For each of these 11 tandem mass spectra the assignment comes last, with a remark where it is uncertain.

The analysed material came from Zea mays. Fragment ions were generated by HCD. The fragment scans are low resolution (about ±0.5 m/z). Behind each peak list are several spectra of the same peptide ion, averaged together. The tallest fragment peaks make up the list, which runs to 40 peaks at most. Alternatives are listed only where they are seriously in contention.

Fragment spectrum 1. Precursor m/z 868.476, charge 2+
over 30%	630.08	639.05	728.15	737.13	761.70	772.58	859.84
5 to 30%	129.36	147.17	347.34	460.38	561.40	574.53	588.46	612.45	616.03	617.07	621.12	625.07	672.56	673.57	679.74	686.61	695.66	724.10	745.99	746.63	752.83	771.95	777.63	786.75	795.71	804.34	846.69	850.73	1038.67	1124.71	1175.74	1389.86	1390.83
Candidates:
1. VDQLRPGTNGHTLTVK (prob. 99%)
Molecular formula: C74H126N24O24 | Intensity explained: 64%
Fragment assignments:
- y1, 147.17
- y3, 347.34
- y4, 460.38
- y5, 561.40
- b11++, 588.46
- b5, 612.45
- b12-H2O++, 630.08
- b12++, 639.05
- b13++, 695.66
- b14-H2O++, 737.13
- b14++, 745.99
- y14++, 761.70
- b15++, 795.71
- precursor-H2O++, 859.84
- b10, 1038.67
- y11, 1124.71
- b11, 1175.74
- b13, 1389.86
- b13 13C, 1390.83

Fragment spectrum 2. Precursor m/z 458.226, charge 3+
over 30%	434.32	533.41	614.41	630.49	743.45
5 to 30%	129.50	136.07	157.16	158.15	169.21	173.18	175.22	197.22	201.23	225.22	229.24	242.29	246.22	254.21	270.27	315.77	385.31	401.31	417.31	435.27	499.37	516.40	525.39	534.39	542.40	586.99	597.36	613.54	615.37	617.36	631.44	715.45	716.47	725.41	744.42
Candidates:
1. RIDNDEPVGMAR (prob. 99%)
Molecular formula: C55H93N19O20S | Intensity explained: 77%
Fragment assignments:
- y1-H2O, 157.16
- y1-NH3, 158.15
- y1, 175.22
- y2-NH3, 229.24
- a2, 242.29
- y2, 246.22
- b2, 270.27
- y6++, 315.77
- b3, 385.31
- y4-NH3, 417.31
- y4, 434.32
- y4 13C, 435.27
- b4, 499.37
- y5-NH3, 516.40
- y5, 533.41
- y5 13C, 534.39
- b5-NH3, 597.36
- b5, 614.41
- b5 13C, 615.37
- y6, 630.49
- y6 13C, 631.44
- b6-H2O, 725.41
- b6, 743.45
- b6 13C, 744.42

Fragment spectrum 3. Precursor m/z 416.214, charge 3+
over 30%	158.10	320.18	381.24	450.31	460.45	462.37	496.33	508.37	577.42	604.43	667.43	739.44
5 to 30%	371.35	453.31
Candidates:
1. SAIHVTAAMSMK (prob. 60%)
2. something else (prob. 40%)
Fragment assignments:
- y4, 496.33
- b5, 508.37
- y7, 739.44

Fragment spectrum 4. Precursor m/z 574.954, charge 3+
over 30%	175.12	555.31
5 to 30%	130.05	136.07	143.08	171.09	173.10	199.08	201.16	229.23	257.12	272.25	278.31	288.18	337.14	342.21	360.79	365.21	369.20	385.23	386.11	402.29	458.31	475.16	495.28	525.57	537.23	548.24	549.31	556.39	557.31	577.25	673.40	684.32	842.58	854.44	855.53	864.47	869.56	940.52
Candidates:
1. TPS[Phospho]PIPPVAVEPPADR (prob. 95%)
2. T[Phospho]PSPIPPVAVEPPADR (prob. 5%)
Molecular formula: C74H120N19O26P | Intensity explained: 59%
Fragment assignments under the best match:
- a2, 171.09
- y1, 175.12
- b2, 199.08
- y2-H2O, 272.25
- y5++, 278.31
- b6-H3PO4++, 288.18
- b4-H3PO4, 365.21
- y4, 458.31
- a5, 548.24
- y5, 555.31
- y5 13C, 556.39
- b6, 673.40
- y6, 684.32
- b9-H3PO4, 842.58
- y8, 854.44
- b8, 869.56
- b9, 940.52

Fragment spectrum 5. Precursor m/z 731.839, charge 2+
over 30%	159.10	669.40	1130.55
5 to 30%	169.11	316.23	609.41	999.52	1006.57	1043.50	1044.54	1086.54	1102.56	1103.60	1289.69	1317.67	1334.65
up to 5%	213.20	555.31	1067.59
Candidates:
1. RGDEGPGWSTSWK (prob. 90%)
Molecular formula: C64H91N19O21 | Intensity explained: 75%
Fragment assignments:
- immonium W, 159.10
- y2-NH3, 316.23
- b7, 669.40
- b10, 1043.50
- b10 13C, 1044.54
- a11, 1102.56
- b11, 1130.55
- y12-NH3, 1289.69

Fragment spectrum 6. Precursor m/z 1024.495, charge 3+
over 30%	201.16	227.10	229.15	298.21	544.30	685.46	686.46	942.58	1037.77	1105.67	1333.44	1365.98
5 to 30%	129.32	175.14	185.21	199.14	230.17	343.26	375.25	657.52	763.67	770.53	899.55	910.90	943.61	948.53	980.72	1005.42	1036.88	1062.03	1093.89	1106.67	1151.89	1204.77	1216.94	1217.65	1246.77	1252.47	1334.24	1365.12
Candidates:
1. VELPEAMDILEIDHN[Deamidated]M[Oxidation]VYGSIPAAAAER (prob. 98%)
Molecular formula: C133H211N33O46S2 | Intensity explained: 62%
Fragment assignments:
- y1, 175.14
- a2, 201.16
- b2, 229.15
- y7++, 343.26
- y3, 375.25
- y7, 685.46
- y7 13C, 686.46
- b7, 770.53
- y25+++, 910.90
- y10, 942.58
- y10 13C, 943.61
- y26+++, 948.53
- y19++, 1037.77
- b19++ or y20++, 1093.89
- y11, 1105.67
- y11 13C, 1106.67
- y21++, 1151.89
- y12, 1204.77
- y22++, 1216.94
- y23++, 1252.47
- y25++, 1365.98

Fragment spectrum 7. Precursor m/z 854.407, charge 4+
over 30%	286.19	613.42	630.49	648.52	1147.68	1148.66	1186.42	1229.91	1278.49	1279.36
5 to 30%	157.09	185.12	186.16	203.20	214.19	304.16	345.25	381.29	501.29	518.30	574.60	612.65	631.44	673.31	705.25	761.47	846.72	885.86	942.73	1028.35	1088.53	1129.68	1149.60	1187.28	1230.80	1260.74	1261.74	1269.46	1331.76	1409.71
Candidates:
1. SSEINVMVPSGGSDGDWVEHALPQQYIHSFK (prob. 90%)
Molecular formula: C151H224N40O49S | Intensity explained: 64%
Fragment assignments:
- b2-H2O, 157.09
- b3-H2O, 286.19
- b3, 304.16
- y3, 381.29
- y4-NH3, 501.29
- y4, 518.30
- y9++, 574.60
- y5-H2O or b6-NH3, 613.42
- b6, 630.49
- y5, 631.44
- b7, 761.47
- y24+++, 885.86
- y17++, 1028.35
- y9, 1147.68
- y9 13C, 1148.66
- y21++, 1186.42
- y22++, 1229.91
- y10, 1260.74
- y10 13C, 1261.74
- y23++, 1278.49
- y11, 1331.76

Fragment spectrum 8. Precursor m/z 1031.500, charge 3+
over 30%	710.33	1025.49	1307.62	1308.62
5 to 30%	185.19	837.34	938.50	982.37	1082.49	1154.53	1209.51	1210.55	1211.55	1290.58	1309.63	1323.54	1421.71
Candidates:
1. TDGVDEEHVVQLVDTFPGQ[Deamidated]SIDFFGALR (prob. 85%)
2. TDGVDEEHVVQ[Deamidated]LVDTFPGQSIDFFGALR (prob. 5%)
Molecular formula: C138H206N34O47 | Intensity explained: 60%
Fragment assignments under the best match:
- y6, 710.33
- y8, 938.50
- b9, 982.37
- y9, 1025.49
- y10, 1154.53
- b11, 1209.51
- y11, 1211.55
- y12-H2O, 1290.58
- y12, 1308.62
- y12 13C, 1309.63
- b13, 1421.71

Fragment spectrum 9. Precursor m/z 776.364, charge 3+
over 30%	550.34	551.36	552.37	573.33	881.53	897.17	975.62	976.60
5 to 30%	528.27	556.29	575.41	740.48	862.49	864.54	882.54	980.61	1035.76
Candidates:
1. SGLYNPTEHSHEPSSESELVK (prob. 90%)
Molecular formula: C99H151N27O38 | Intensity explained: 40%
Fragment assignments:
- y5, 575.41
- b8, 862.49
- y16++, 897.17
- y9, 975.62
- y9 13C, 976.60
- y18++, 1035.76

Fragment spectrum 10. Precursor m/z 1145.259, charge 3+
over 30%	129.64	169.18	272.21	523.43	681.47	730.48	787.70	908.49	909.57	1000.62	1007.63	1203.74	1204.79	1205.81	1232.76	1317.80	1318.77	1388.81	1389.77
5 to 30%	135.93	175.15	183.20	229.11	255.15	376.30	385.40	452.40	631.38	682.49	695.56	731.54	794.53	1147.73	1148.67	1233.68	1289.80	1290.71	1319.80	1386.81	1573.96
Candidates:
1. VELQ[Deamidated]YLHDYAGVNASIGLTANPVVNLSAAFGTK (prob. 45%)
2. VELQYLHDYAGVNASIGLTAN[Deamidated]PVVNLSAAFGTK (prob. 40%)
3. something else (prob. 15%)
Fragment assignments under the best match:
- b2, 229.11
- y4, 452.40
- y5, 523.43
- y7, 681.47
- b12++, 695.56
- b6-NH3, 730.48
- y8, 794.53
- y9, 908.49
- y10, 1007.63
- y12, 1203.74
- b11, 1290.71
- y13, 1317.80
- y14, 1388.81
- b12, 1389.77

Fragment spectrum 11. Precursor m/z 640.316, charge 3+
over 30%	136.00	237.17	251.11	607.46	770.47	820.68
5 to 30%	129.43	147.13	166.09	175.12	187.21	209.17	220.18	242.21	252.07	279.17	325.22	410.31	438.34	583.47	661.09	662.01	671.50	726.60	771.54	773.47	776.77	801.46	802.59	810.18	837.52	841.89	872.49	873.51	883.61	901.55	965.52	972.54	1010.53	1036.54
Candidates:
1. VHGLAEYIAQEEM[Oxidation]ERK (prob. 90%)
Molecular formula: C82H131N23O28S | Intensity explained: 38%
Fragment assignments:
- immonium Y, 136.00
- y1, 147.13
- a2, 209.17
- b2, 237.17
- y10+++, 438.34
- b6 or y15+++, 607.46
- b7, 770.47
- b7 13C, 771.54
- y6, 837.52
- y14++, 841.89
- b8, 883.61
- y15-H2O++, 901.55
- y7, 965.52
- y8, 1036.54